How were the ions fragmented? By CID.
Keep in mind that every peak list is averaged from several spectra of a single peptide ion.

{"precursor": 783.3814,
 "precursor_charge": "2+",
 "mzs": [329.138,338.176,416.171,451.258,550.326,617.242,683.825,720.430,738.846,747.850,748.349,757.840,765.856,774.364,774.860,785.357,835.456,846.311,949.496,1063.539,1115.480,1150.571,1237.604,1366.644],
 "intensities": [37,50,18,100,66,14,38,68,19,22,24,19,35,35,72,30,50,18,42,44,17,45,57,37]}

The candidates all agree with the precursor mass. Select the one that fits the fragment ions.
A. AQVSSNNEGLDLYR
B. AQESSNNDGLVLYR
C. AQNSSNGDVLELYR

Answer B: AQESSNNDGLVLYR.

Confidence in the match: high
Explained peaks:
329.138	b(3)
338.176	y(2)
416.171	b(4)
451.258	y(3)
550.326	y(4)
617.242	b(6)
683.825	y(12)²⁺
720.430	y(6)
738.846	y(13)-H2O²⁺
747.850	y(13)²⁺
748.349	y(13)²⁺ 13C
774.364	precursor-H2O²⁺
774.860	precursor-NH3²⁺
835.456	y(7)
846.311	b(8)
949.496	y(8)
1063.539	y(9)
1115.480	b(11)
1150.571	y(10)
1237.604	y(11)
1366.644	y(12)